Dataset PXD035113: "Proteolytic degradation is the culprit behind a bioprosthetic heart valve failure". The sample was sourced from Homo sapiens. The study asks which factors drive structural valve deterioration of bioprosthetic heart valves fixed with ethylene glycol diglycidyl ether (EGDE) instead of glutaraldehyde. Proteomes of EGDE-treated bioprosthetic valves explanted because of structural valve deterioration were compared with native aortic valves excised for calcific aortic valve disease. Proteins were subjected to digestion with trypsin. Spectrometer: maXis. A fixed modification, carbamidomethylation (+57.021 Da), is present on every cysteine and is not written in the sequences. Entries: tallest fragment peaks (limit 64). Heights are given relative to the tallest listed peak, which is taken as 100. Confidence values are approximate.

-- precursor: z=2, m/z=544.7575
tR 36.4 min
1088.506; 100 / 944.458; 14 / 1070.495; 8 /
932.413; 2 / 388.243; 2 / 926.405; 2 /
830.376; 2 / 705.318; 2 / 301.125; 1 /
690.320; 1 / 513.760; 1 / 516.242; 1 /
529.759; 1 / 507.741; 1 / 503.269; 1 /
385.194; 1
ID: GSPAASDDGRR (very high, 99%)
Chemical formula: C41H69N17O18; Precursor error: -0.2 ppm; Cleavages seen: 5 of 10; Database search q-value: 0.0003; Observed mass: 1087.500 Da
Peak labels: 1088.506 (precursor), 944.458 (y9), 388.243 (y3), 830.376 (y8-17), 705.318 (y6), 516.242 (y10^2+), 507.741 (y10-17^2+), 503.269 (y4)